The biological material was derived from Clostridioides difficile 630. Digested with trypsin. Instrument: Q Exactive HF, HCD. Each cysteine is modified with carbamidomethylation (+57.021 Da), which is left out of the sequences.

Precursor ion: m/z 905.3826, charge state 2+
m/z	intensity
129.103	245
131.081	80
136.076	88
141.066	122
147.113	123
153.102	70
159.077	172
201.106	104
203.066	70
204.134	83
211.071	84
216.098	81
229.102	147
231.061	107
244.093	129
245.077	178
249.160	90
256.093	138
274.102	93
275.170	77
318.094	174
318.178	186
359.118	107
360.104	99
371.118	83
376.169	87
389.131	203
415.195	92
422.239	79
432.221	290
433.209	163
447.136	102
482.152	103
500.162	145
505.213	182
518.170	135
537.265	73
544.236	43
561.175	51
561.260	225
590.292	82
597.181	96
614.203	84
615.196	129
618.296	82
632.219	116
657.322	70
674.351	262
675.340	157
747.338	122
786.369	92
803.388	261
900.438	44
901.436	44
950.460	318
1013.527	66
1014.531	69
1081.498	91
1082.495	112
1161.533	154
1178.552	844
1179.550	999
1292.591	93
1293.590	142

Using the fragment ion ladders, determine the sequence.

For precursor m/z 905.3826 and charge 2+: neutral mass 1808.751 Da.

With water plus a proton (19.018) as the starting point, the y ladder from the C-terminus reads:
y1 147.113: +128.095 = K
y3 318.178: +171.065 = a gap that may be G + N (this step gives no order)
y4 432.221: +114.043 = N
y5 561.260: +129.039 = E
y6 674.351: +113.091 = L/I
y7 803.388: +129.037 = E
y8 950.460: +147.072 = F
y9 1081.498: +131.038 = M
y10 1178.552: +97.054 = P
y11 1292.591: +114.039 = N
The whole peptide (MH+) lies 517.17 above the last y ion, matching a gap, not read here

Series: b; read from: N-terminus; start: a proton (1.007):
b2 159.077: +158.070 = a gap that may be A + S, or G + T (this step gives no order)
b3 274.102: +115.025 = D
b4 389.131: +115.029 = D
b5 518.170: +129.039 = E
b6 632.219: +114.049 = N

The steps fix [gap 158.070]DDENPMFELEN[gap 171.065]K, where a mass stands for residues that they leave open. Mass does not tell L from I, so L stands for either.

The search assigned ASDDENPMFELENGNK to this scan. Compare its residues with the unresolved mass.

158.070 = AS (calculated 158.069)
171.065 = GN (calculated 171.064)
Calculated mass 1808.752 Da; observed 1808.751 Da.

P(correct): 0.99
Ion assignments: 147.113 [y1 +K], 318.178 [y3 +GN], 432.221 [y4 +N], 561.260 [y5 +E], 674.351 [y6 +L], 803.388 [y7 +E], 950.460 [y8 +F], 1081.498 [y9 +M], 1178.552 [y10 +P], 1292.591 [y11 +N], 159.077 [b2 +AS], 274.102 [b3 +D], 389.131 [b4 +D], 518.170 [b5 +E], 632.219 [b6 +N], 129.103 [y1-H2O], 415.195 [y4-NH3], 544.236 [y5-NH3], 657.322 [y6-NH3], 786.369 [y7-NH3], 1161.533 [y10-NH3], 141.066 [b2-H2O], 256.093 [b3-H2O], 371.118 [b4-H2O], 500.162 [b5-H2O], 614.203 [b6-H2O], 615.196 [b6-NH3], 131.081 [a2], 201.106 [PM-CO internal], 203.066 [SD internal], 216.098 [EN-CO internal], 229.102 [PM internal], 231.061 [DD internal], 244.093 [EN internal], 245.077 [DE internal], 318.094 [SDD internal], 359.118 [DEN internal], 360.104 [DDE internal], 376.169 [PMF internal], 447.136 [SDDE internal], 505.213 [PMFE internal], 618.296 [PMFEL internal], 747.338 [PMFELE internal], 1082.495 [y9+i], 1179.550 [y10+i], 1293.590 [y11+i]